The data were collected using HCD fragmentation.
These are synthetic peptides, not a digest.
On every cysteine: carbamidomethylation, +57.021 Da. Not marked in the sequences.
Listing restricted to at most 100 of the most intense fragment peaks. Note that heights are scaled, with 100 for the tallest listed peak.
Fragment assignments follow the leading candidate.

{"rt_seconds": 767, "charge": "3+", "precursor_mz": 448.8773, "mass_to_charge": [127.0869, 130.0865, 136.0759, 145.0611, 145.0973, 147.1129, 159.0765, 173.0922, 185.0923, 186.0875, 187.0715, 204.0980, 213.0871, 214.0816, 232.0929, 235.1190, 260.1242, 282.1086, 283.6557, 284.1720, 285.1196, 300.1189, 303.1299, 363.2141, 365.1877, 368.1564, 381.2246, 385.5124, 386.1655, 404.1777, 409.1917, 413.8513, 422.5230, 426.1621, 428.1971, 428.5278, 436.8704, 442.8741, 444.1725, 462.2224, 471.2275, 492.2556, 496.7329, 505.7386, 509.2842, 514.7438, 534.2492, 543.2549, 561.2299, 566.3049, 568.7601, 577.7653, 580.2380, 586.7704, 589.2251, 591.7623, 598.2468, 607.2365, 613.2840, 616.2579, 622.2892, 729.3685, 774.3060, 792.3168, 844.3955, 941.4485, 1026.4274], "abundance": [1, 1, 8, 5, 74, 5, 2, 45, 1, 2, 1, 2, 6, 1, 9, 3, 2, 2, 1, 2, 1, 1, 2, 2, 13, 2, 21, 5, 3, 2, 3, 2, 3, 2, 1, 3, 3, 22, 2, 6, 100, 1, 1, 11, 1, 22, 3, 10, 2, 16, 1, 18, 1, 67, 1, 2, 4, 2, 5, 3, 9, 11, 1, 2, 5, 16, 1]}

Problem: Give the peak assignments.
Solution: y1 +K = 147.11 | y2 +H = 284.17 | y3 +P = 381.22 | y4 +Q = 509.28 | y5 +G = 566.30 | y5++ = 283.66 | y6 +Y = 729.37 | y6++ = 365.19 | y7 +D = 844.40 | y8 +P = 941.45 | y8++ = 471.23 | y9++ +S = 514.74 | y10++ +G = 543.25 | y11++ +S = 586.77 | y12++ +A = 622.29 | b2 +TA = 173.09 | b3 +S = 260.12 | b5 +GS = 404.18 | b7 +PD = 616.26 | y1-NH3 = 130.09 | y3-H2O = 363.21 | y4-NH3 = 492.26 | y8-H2O++ = 462.22 | y9-H2O++ = 505.74 | y10-H2O++ = 534.25 | y11-H2O++ = 577.77 | y12-H2O++ = 613.28 | b5-H2O = 386.17 | b7-H2O = 598.25 | a2 = 145.10 | precursor-H2O+++ = 442.87 | int SG = 145.06 | int AS = 159.08 | int SP = 185.09 | int GQ = 186.09 | int PD = 213.09 | int SGS-H2O = 214.08 | int SGS = 232.09 | int PH = 235.12 | int SPD-H2O = 282.11 | int SPD = 300.12 | int ASGS = 303.13 | int PDYGQ = 561.23 | Y immonium = 136.08

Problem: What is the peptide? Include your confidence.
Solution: TASGSPDYGQPHK
Match confidence: very strong, 99%

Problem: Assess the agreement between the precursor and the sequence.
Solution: That is an error of -0.4 ppm, since the calculated m/z is 448.8775.